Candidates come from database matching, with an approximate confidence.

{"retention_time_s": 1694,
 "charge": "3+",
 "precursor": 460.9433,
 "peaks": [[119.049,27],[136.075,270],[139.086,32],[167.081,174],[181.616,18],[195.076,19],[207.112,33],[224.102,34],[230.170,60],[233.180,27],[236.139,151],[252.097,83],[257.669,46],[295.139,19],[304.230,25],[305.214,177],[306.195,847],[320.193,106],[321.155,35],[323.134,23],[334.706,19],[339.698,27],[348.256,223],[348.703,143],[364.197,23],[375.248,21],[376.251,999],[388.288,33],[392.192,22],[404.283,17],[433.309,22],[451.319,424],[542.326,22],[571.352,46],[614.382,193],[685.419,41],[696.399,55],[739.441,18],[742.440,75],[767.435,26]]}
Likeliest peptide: [TMTpro]-APS[Dehydrated]PGAYK[TMTpro]
Estimated confidence: strong, 85%
Modified residues: a TMTpro tag on the N-terminus, dehydration on S3 and a TMTpro tag on K8
Calculated mass: 1379.8058 Da
Explained intensity: 61%
Backbone bonds with an ion: 6 of 7
Protein: Atrophin-1 (ATN1, P54259)
Organism: Homo sapiens
Precursor neutral mass: 1379.808 Da
Residues whose order the peaks leave open: P2-S3
Assigned peaks: 136.075 (immonium Y), 139.086 (internal PS[Dehydrated]-CO), 167.081 (internal PS[Dehydrated]), 224.102 (internal S[Dehydrated]PG), 295.139 (internal S[Dehydrated]PGA), 305.214 (cleaved tag), 321.155 (internal PS[Dehydrated]PG), 348.256 (a1), 376.251 (b1), 392.192 (internal PS[Dehydrated]PGA), 433.309 (y1-H2O), 451.319 (y1), 542.326 (b3), 614.382 (y2), 685.419 (y3), 696.399 (b5), 739.441 (a6), 742.440 (y4), 767.435 (b6)

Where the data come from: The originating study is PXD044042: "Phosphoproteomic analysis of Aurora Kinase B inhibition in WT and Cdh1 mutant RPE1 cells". Sample from Homo sapiens. enzyme=trypsin. Note that the data were acquired on Orbitrap Eclipse with HCD fragmentation.